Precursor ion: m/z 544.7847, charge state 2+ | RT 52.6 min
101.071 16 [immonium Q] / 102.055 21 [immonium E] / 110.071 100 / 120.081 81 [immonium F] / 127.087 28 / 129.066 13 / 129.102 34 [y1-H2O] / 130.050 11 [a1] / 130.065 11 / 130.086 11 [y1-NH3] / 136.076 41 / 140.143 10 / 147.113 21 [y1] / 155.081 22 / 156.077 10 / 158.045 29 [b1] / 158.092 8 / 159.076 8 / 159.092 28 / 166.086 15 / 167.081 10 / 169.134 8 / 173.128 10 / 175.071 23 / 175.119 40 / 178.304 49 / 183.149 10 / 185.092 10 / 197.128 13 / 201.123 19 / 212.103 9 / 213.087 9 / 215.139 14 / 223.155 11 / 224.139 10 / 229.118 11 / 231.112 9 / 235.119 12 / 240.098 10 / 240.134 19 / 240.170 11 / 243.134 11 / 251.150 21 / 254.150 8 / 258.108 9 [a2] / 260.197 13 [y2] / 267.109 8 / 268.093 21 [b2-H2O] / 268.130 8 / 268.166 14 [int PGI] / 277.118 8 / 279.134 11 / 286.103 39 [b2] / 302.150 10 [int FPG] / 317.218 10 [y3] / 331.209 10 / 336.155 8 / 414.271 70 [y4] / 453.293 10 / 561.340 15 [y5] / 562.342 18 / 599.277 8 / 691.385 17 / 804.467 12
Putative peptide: [Formyl]-EQLEFPGIK
Est. probability: 90%
Other possibilities: none in contention
PTMs: formylation on the N-terminus | Calculated monoisotopic mass: 1087.5550 Da | Mass error: -0.1 ppm | Matched intensity: 36% | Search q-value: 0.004 | Protein: Cryptocyanin (O3P69_003807, A0AAW0UFM7) | Location: 445-453 | Measured neutral mass: 1087.555 Da

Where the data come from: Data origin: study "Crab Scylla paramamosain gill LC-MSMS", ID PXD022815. The sample was taken from Scylla paramamosain. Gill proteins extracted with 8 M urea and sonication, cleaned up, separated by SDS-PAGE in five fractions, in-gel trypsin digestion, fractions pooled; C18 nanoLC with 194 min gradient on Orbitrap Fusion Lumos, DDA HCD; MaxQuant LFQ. Digestion of the proteins employed trypsin. Instrument: Orbitrap Fusion Lumos; fragmentation: HCD.